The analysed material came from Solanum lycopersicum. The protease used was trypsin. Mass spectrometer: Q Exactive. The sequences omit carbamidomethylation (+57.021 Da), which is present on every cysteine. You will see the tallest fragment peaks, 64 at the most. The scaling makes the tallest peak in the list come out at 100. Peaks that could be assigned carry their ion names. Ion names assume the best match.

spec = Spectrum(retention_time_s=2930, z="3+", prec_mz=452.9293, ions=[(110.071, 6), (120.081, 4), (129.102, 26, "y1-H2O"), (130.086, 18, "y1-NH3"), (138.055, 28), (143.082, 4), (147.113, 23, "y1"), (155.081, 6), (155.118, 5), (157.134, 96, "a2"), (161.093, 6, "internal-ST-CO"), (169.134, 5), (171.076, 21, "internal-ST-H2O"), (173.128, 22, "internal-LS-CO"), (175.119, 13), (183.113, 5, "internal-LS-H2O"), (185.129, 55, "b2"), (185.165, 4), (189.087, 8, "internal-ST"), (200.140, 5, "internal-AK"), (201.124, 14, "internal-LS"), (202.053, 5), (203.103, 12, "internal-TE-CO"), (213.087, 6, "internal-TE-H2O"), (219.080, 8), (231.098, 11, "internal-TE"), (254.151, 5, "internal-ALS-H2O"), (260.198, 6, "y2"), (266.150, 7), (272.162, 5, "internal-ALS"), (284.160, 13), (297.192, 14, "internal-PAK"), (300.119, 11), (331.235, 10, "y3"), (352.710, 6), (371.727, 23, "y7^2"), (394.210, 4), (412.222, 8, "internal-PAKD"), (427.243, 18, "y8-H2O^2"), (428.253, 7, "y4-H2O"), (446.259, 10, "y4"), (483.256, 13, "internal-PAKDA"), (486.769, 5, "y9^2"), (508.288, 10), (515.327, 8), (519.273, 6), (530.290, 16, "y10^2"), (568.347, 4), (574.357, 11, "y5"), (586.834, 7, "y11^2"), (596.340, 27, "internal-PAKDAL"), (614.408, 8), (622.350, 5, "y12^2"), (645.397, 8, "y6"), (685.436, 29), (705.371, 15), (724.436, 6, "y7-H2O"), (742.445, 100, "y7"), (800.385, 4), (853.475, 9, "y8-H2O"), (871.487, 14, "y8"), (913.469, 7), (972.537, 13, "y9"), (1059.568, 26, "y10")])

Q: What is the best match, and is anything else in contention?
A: IALSTEPAKDALK
Chance of being right: 0.99